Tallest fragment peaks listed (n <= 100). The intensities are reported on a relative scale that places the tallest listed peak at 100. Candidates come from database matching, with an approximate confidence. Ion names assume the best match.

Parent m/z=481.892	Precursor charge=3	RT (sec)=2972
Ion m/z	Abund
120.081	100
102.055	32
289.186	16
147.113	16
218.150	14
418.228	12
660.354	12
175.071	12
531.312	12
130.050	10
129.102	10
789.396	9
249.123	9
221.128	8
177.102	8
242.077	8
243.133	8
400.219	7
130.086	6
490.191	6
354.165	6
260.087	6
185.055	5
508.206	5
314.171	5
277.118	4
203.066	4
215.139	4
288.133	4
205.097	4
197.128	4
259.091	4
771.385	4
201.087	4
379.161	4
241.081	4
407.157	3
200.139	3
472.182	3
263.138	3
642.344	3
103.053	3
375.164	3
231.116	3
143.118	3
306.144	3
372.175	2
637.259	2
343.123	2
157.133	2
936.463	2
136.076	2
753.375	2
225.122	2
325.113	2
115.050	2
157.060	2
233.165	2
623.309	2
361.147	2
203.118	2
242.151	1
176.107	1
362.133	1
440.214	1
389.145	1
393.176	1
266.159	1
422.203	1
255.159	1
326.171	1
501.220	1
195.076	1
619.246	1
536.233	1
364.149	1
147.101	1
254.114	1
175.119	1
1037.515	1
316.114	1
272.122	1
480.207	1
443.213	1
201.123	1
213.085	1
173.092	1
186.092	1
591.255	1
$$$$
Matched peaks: 102.055 = imm E, 120.081 = imm F, 129.102 = y1-H2O, 130.086 = y1-NH3, 147.113 = y1, 173.092 = EA-CO internal, 175.071 = a2, 177.102 = GF-CO internal, 185.055 = b2-H2O, 200.139 = y2-H2O, 201.087 = EA internal, 201.123 = y2-NH3, 203.066 = b2, 205.097 = GF internal, 215.139 = EL-CO internal, 218.150 = y2, 221.128 = FT-CO internal, 225.122 = EL-H2O internal, 241.081 = EE-H2O internal, 242.077 = b3-H2O, 243.133 = EL internal, 249.123 = FT internal, 254.114 = EAA-H2O internal, 259.091 = EE internal, 260.087 = b3, 266.159 = y5^2, 272.122 = EAA internal, 277.118 = FE internal, 288.133 = GFT-H2O internal, 289.186 = y3, 306.144 = GFT internal, 314.171 = LEA internal, 354.165 = EEL-H2O internal, 372.175 = EEL internal, 379.161 = a4, 389.145 = b4-H2O, 393.176 = SGFT internal, 400.219 = y4-H2O, 407.157 = b4, 418.228 = y4, 443.213 = ELEA internal, 480.207 = a5, 490.191 = b5-H2O, 501.220 = EELE internal, 508.206 = b5, 531.312 = y5, 637.259 = b6-H2O, 642.344 = y6-H2O, 660.354 = y6, 771.385 = y7-H2O, 789.396 = y7, 936.463 = y8, 1037.515 = y9
Rank 1: DSGFTFEELEAAK
Probability: 99%
Elemental formula: C64H94N14O24
Intensity explained: 85%
Backbone bonds with an ion: 11 of 12
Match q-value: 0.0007
Neutral mass: 1442.654 Da

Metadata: Digestion: trypsin. Instrument: Q Exactive HF, HCD.